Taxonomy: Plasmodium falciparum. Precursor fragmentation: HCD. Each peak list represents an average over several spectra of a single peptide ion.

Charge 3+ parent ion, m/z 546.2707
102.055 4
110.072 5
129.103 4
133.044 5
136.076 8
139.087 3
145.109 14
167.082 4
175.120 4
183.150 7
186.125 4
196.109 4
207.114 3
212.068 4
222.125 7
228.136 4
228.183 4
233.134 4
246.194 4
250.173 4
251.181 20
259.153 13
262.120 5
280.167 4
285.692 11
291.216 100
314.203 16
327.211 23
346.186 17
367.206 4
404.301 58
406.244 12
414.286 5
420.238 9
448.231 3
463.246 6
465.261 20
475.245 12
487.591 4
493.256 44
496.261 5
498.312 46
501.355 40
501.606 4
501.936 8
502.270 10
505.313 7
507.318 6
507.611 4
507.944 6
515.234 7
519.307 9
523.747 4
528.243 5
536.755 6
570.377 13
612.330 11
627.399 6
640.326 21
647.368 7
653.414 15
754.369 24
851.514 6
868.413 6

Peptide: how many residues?
Residues: 11.

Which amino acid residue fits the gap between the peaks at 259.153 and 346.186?
The distance between the peaks is 87.033, which fits the residue mass of serine (S), 87.032.

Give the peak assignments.
mz,ion
291.216,y_1 +K[iTRAQ4plex]
404.301,y_2 +L
501.355,y_3 +P
251.181,y_3++
259.153,b_1 +[iTRAQ4plex]-N
346.186,b_2 +S
493.256,b_3 +F
640.326,b_4 +F
754.369,b_5 +N
868.413,b_6 +N
570.377,y_4-H3PO4
285.692,y_4-H3PO4++
475.245,b_3-H2O
465.261,a_3
612.330,a_4
262.120,internal FN
145.109,tag ion

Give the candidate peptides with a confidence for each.
[iTRAQ4plex]-NSFFNNTS[Phospho]PLK[iTRAQ4plex] - near certain

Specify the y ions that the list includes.
y1, y2 and y3.

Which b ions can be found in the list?
b1, b2, b3, b4, b5 and b6.

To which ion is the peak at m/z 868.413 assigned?
m/z 868.413 = b_6; the first 6 residues (NSFFNN), charge 1+.